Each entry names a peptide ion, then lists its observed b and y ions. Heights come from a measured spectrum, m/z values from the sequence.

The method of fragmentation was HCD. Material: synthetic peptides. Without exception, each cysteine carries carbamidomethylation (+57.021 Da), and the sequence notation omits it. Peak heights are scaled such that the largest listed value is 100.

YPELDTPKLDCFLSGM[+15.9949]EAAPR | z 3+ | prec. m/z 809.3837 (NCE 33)
175.119  16 (y1) / 261.123  43 (b2) / 272.172  41 (y2) / 343.209  24 (y3) / 345.666  3 (y6²⁺) / 390.166  41 (b3) / 414.246  54 (y4) / 417.692  2 (y8²⁺)
503.250  8 (b4) / 543.289  35 (y5) / 586.795  5 (b10²⁺) / 618.277  17 (b5) / 666.811  3 (b11²⁺) / 690.324  11 (y6) / 719.325  16 (b6) / 747.345  43 (y7)
805.887  6 (y14²⁺) / 816.377  6 (b7) / 834.377  100 (y8) / 854.413  25 (y15²⁺) / 904.937  10 (y16²⁺) / 944.472  10 (b8) / 947.461  35 (y9) / 962.451  6 (y17²⁺)
1018.993  11 (y18²⁺) / 1057.556  5 (b9) / 1083.514  6 (y19²⁺) / 1094.530  13 (y10) / 1132.040  3 (y20²⁺) / 1172.583  6 (b10) / 1254.561  11 (y11) / 1332.614  5 (b11)
1369.588  13 (y12) / 1482.672  8 (y13)

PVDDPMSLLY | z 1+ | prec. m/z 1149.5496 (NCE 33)
197.128  12 (b2) / 312.155  14 (b3) / 427.182  100 (b4) / 524.235  12 (b5) / 655.276  17 (b6) / 723.375  12 (y6) / 742.308  30 (b7) / 855.392  24 (b8)
968.476  9 (b9)

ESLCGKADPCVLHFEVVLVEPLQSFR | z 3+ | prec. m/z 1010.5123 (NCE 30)
175.119  16 (y1) / 217.082  14 (b2) / 322.187  2 (y2) / 330.166  9 (b3) / 409.219  5 (y3) / 490.197  4 (b4) / 537.278  4 (y4) / 559.734  10 (b10²⁺)
609.268  9 (b11²⁺) / 675.313  11 (b6) / 734.340  45 (b13²⁺) / 746.350  15 (b7) / 747.415  100 (y6) / 807.874  25 (b14²⁺) / 850.462  22 (y14²⁺) / 861.377  68 (b8)
872.395  55 (b15²⁺) / 876.457  78 (y7) / 921.929  54 (b16²⁺) / 971.464  41 (b17²⁺) / 975.526  92 (y8) / 1028.005  16 (b18²⁺) / 1077.540  11 (b19²⁺) / 1085.080  61 (y18²⁺)
1088.610  91 (y9) / 1118.460  7 (b10) / 1142.593  17 (y19²⁺) / 1178.112  20 (y20²⁺) / 1187.678  74 (y10) / 1217.529  9 (b11) / 1270.670  21 (y22²⁺) / 1286.747  51 (y11)
1330.613  26 (b12) / 1350.685  8 (y23²⁺) / 1354.675  3 (b24²⁺) / 1415.789  51 (y12) / 1562.858  38 (y13) / 1699.917  8 (y14)

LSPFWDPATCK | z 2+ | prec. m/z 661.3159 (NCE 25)
201.123  3 (b2) / 561.258  100 (y9²⁺) / 576.281  13 (y5) / 604.774  7 (y10²⁺) / 691.308  7 (y6) / 877.387  14 (y7) / 1024.456  4 (y8) / 1121.508  7 (y9)

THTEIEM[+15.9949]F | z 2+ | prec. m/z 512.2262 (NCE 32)
166.086  55 (y1) / 239.114  100 (b2) / 313.122  31 (y2) / 340.162  25 (b3) / 356.169  5 (b6²⁺) / 469.204  78 (b4) / 582.288  61 (b5) / 711.331  87 (b6)
858.366  16 (b7)

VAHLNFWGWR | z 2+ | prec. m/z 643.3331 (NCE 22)
171.113  2 (b2) / 175.119  4 (y1) / 308.172  29 (b3) / 361.198  2 (y2) / 418.220  7 (y3) / 421.256  16 (b4) / 535.299  6 (b5) / 558.280  100 (y8²⁺)
593.799  20 (y9²⁺) / 604.299  8 (y4) / 682.367  5 (b6) / 751.367  8 (y5) / 865.410  28 (y6) / 868.446  3 (b7) / 978.494  23 (y7) / 1111.547  2 (b9)
1115.553  3 (y8)

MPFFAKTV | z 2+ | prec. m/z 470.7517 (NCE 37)
118.086  43 (y1) / 219.134  91 (y2) / 229.101  31 (b2) / 283.171  15 (y5²⁺) / 347.229  100 (y3) / 376.169  68 (b3) / 405.231  32 (y7²⁺) / 418.266  62 (y4)
523.237  10 (b4) / 565.334  77 (y5) / 594.274  6 (b5) / 712.403  57 (y6) / 809.456  18 (y7)